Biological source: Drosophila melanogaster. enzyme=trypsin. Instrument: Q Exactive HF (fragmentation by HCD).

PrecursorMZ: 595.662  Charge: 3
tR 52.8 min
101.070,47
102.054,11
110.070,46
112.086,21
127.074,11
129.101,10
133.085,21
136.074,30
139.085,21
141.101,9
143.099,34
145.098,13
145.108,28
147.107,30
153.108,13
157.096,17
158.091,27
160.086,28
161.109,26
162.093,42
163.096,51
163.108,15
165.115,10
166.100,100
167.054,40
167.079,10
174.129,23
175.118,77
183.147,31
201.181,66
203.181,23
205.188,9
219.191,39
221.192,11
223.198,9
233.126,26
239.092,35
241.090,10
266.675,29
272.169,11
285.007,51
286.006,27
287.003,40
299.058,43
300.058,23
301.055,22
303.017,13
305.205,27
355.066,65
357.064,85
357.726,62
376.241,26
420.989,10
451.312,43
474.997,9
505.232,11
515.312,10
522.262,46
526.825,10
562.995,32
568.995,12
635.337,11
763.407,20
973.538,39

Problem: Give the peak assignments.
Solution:
* 175.118 = y1
* 522.262 = y4
* 635.337 = y5
* 763.407 = y6
* 973.538 = y8
* 376.241 = b1
* 266.675 = b2++
* 158.091 = y1-NH3
* 505.232 = y4-NH3
* 357.726 = b4-H3PO4++
* 526.825 = b7-H3PO4++
* 562.995 = precursor-H3PO4+++
* 101.070 = immonium Q
* 112.086 = immonium R-NH3
* 136.074 = immonium Y

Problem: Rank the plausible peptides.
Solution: (+304.21)-ARLS(+79.97)PLQLPYSR
Confidence: 99%